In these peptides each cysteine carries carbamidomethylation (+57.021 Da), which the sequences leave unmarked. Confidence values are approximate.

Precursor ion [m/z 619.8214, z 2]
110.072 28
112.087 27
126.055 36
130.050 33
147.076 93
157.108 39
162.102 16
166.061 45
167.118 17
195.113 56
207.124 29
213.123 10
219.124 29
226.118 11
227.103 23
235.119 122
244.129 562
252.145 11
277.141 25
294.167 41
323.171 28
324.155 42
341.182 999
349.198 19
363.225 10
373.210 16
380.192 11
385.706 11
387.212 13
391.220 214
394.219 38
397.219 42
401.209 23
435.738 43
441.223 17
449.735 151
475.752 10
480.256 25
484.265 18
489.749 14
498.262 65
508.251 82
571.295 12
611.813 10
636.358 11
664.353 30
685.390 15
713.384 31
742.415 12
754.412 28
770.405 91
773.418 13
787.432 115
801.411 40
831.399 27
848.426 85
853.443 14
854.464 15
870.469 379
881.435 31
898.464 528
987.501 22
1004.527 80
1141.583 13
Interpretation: PHRPPQGQPPQ
Posterior probability: 0.90
Formula: C54H83N19O15; Calculated mass: 1237.6316 Da; Precursor mass error: -2.7 ppm; Share of listed intensity explained: 85%; Bonds covered: 8 of 10; Order not shown by the fragments: P4-Q6
Identified fragments:
110.072 28 imm(H)
112.087 27 imm(R-NH3)
126.055 36 ?
130.050 33 y1-NH3
147.076 93 y1
157.108 39 ?
162.102 16 ?
166.061 45 ?
167.118 17 int. PP-CO
195.113 56 int. PP
207.124 29 a2
213.123 10 ?
219.124 29 ?
226.118 11 y2-H2O
227.103 23 y2-NH3
235.119 122 b2
244.129 562 y2
252.145 11 ?
277.141 25 ?
294.167 41 int. HR
323.171 28 y3-H2O
324.155 42 y3-NH3
341.182 999 y3
349.198 19 ?
363.225 10 a3
373.210 16 b3-H2O
380.192 11 int. PPQG
385.706 11 b7²⁺
387.212 13 ?
391.220 214 b3
394.219 38 ?
397.219 42 ?
401.209 23 ?
435.738 43 ?
441.223 17 b8-NH3²⁺
449.735 151 b8²⁺
475.752 10 ?
480.256 25 ?
484.265 18 ?
489.749 14 b9-NH3²⁺
498.262 65 b9²⁺
508.251 82 int. PPQGQ
571.295 12 y10²⁺
611.813 10 ?
636.358 11 ?
664.353 30 ?
685.390 15 a6
713.384 31 b6
742.415 12 a7
754.412 28 ?
770.405 91 b7
773.418 13 ?
787.432 115 ?
801.411 40 ?
831.399 27 y8-NH3
848.426 85 y8
853.443 14 ?
854.464 15 ?
870.469 379 a8
881.435 31 b8-NH3
898.464 528 b8
987.501 22 y9-NH3
1004.527 80 y9
1141.583 13 y10

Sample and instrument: Material from Homo sapiens was analysed. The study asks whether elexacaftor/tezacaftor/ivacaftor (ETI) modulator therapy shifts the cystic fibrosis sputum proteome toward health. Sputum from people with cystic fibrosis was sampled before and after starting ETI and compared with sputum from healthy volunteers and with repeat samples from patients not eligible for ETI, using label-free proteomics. Sample details: material: sputum. The protease here was trypsin. Run on Q Exactive HF.